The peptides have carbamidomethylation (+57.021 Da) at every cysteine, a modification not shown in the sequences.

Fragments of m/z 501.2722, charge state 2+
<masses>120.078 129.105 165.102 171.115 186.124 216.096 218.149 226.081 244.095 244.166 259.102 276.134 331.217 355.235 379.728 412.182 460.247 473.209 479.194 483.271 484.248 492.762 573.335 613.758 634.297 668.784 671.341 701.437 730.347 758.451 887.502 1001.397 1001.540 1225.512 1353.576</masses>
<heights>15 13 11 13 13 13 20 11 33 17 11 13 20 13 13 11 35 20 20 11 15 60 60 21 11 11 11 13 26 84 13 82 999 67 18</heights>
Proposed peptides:
#1 NEGKIEGVR - very strong, 99%
Mods: none
Calculated mass: 1000.5302 Da
Error: -0.3 ppm
Stretches of unproven order: G7-R9
Annotation: 216.096 (a(2)); 226.081 (b(2)-H2O); 244.095 (b(2)); 379.728 (y(7)++); 412.182 (b(4)-NH3); 460.247 (y(4)); 492.762 (precursor-NH3++); 573.335 (y(5)); 671.341 (b(6)); 701.437 (y(6)); 758.451 (y(7)); 887.502 (y(8)); 1001.540 (precursor)

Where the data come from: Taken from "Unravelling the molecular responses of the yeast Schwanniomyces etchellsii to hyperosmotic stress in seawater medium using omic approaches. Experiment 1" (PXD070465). Schwanniomyces etchellsii was grown in freshwater-based (YPD) or seawater-based (SW-YPD) medium and sampled at different growth stages. Proteomes were compared to find molecular features behind its halotolerance. The sample: organism: Schwanniomyces etchellsii; strain: CECT 11406; material: yeast cells. Enzyme used for proteolysis: trypsin. Acquired on TripleTOF 6600+.